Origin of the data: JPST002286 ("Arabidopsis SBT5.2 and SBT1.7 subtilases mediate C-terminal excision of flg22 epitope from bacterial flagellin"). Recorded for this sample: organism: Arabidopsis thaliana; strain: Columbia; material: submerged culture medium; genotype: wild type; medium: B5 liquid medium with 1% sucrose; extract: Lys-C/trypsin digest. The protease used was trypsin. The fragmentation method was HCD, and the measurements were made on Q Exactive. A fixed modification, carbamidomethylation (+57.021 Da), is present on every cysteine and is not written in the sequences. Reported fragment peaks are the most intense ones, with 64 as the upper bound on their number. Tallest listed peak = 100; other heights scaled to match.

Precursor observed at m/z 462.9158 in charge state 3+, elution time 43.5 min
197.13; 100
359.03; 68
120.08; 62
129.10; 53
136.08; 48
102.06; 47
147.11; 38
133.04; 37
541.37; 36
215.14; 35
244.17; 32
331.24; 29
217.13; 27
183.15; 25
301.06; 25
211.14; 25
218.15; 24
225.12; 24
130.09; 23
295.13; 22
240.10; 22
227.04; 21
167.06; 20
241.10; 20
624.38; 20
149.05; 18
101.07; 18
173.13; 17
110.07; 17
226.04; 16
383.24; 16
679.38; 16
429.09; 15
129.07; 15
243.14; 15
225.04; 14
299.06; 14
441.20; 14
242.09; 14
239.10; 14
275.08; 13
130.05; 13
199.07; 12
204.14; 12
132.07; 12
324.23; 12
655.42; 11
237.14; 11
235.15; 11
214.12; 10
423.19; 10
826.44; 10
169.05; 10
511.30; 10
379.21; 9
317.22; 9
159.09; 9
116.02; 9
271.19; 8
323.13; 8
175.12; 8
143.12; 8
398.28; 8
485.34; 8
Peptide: ELESICNPIIAK
Est. probability: 0.99
Chemical formula: C60H103N15O20S; Calculated mass: 1385.7225 Da; Share of listed intensity explained: 30%; Bonds covered: 6 of 11; Neutral mass: 1385.726 Da; Residues whose order the peaks leave open: E1-L2, E3-C6, P8-I9
Peak annotations:
102.06 a1
129.10 y1-H2O
130.09 y1-NH3
133.04 imm C(cam)
147.11 y1
215.14 a2
218.15 y2
225.12 b2-H2O
243.14 b2
271.19 y5^2
324.23 internal PII
331.24 y3
441.20 b4-H2O
541.37 y5
655.42 y6